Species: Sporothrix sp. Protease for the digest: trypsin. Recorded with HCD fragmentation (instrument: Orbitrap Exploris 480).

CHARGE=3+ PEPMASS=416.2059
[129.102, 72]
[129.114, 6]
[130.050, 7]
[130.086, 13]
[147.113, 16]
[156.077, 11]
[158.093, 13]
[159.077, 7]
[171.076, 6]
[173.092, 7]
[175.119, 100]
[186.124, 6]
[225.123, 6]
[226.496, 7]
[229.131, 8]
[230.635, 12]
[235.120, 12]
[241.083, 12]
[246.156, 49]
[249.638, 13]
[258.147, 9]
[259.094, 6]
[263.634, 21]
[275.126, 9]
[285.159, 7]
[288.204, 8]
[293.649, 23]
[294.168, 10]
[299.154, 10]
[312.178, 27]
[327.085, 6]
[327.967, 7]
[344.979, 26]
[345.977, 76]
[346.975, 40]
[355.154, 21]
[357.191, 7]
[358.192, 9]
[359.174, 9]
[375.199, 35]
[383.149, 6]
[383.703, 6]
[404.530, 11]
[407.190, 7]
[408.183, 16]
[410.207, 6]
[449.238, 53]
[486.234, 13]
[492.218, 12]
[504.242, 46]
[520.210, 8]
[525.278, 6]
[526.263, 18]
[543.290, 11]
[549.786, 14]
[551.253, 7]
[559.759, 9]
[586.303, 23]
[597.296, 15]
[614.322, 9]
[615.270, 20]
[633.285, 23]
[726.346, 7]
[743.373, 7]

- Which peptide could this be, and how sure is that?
  EAREKEEAER
Reliability: firm
Close rivals: none

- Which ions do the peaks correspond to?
  imm R 129.114
y1-NH3 158.093
a2 173.092
y1 175.119
b5-NH3++ 299.154
b3 357.191
y3 375.199
precursor-H2O+++ 410.207
b4 486.234
y4 504.242
internal-REKE 543.290
b5-NH3 597.296
b5 614.322
y5-H2O 615.270
y5 633.285
b6-NH3 726.346
b6 743.373

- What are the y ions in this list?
  y1, y3, y4 and y5.

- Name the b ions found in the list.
  b3, b4, b5 and b6.

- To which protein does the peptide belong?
  Transglutaminase-like domain-containing protein (SEPCBS119000_004295, A0ABP0DRG4, Sporothrix epigloea), residues 198 to 207; it is shared, with other genes numbering 1.